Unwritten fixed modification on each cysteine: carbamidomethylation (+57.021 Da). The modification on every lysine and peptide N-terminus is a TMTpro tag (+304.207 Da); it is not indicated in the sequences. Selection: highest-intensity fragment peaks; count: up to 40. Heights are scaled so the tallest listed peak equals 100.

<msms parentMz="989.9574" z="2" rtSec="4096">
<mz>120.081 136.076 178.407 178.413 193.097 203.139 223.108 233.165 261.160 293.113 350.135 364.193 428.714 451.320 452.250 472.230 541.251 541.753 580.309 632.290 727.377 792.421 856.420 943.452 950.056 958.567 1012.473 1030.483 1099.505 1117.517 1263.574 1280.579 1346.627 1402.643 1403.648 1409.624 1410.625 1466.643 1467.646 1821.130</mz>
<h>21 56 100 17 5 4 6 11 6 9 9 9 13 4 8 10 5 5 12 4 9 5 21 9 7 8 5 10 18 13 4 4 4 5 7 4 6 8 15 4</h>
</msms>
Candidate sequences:
- M(+15.99)QFESSSYEGYFLA [99%]
Monoisotopic mass: 1977.8991 Da
Matched intensity: 54%
Backbone bonds with an ion: 11 of 13
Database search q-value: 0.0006
Species: Homo sapiens
Peptide ends: one end was not made by the enzyme
Identified fragments: imm(F) = 120.081; imm(Y) = 136.076; y2 = 203.139; int FL-CO = 233.165; int FL = 261.160; int YE = 293.113; int YEG = 350.135; b1 = 452.250; b2 = 580.309; b3 = 727.377; b4-CH4SO = 792.421; b4 = 856.420; b5 = 943.452; b6-H2O = 1012.473; b6 = 1030.483; b7-H2O = 1099.505; b7 = 1117.517; b8 = 1280.579; b10-CH4SO = 1402.643; b10-CH4SO iso1 = 1403.648; b9 = 1409.624; b9 iso1 = 1410.625; b10 = 1466.643

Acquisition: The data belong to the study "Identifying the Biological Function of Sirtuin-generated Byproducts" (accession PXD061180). Organism: Homo sapiens. Experimental condition: strain: HCT116; material: cell lysate; extract: soluble fraction after 48-58 °C heat gradient; multiplexed treatments: water control, O-acetyl-ADP-ribose, ADP-ribose, nicotinamide, NAD, AMP (1 mM each). The proteins underwent trypsin digestion. Which instrument and fragmentation? Orbitrap Fusion Lumos and HCD.